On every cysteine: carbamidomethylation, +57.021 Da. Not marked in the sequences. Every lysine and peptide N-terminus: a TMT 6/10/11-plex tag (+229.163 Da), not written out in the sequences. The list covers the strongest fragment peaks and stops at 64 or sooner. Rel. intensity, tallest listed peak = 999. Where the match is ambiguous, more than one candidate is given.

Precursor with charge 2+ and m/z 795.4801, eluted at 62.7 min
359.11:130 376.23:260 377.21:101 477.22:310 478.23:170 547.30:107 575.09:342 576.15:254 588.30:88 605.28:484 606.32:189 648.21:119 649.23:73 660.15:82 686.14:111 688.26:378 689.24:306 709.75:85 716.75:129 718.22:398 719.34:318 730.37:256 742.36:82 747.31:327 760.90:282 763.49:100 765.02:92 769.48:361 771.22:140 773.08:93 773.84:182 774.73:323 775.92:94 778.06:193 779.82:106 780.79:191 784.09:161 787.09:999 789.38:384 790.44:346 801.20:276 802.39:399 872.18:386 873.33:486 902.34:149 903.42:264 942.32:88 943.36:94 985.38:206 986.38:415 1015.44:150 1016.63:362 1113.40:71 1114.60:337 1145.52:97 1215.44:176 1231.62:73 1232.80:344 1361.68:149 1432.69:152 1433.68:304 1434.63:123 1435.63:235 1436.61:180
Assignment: ESELLALQTK
Match confidence: very likely, 95%
Mods: only the fixed ones | Chemical formula: C65[13C]8H126N14[15N]2O22 | Precursor mass error: +0.9 ppm | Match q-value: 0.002 | Residues the ladder does not order: S2-E3
Peak identities:
y1 +K: 376.23
y2 +T: 477.22
y3 +Q: 605.28
y4 +L: 718.22
y5 +A: 789.38
y6 +L: 902.34
y7 +L: 1015.44
y9 +SE: 1231.62
b1 +E: 359.11
b3 +SE: 575.09
b4 +L: 688.26
b5 +L: 801.20
b6 +A: 872.18
b7 +L: 985.38
b8 +Q: 1113.40
y3-17: 588.30
a3: 547.30
a4: 660.15
y3 M+1: 606.32

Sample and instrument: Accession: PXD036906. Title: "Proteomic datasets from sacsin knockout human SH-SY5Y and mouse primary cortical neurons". The sample is from Mus musculus. Digestion protease: trypsin. Note that fragmentation was by CID. MS2 resolution: low (0.5 m/z tolerance).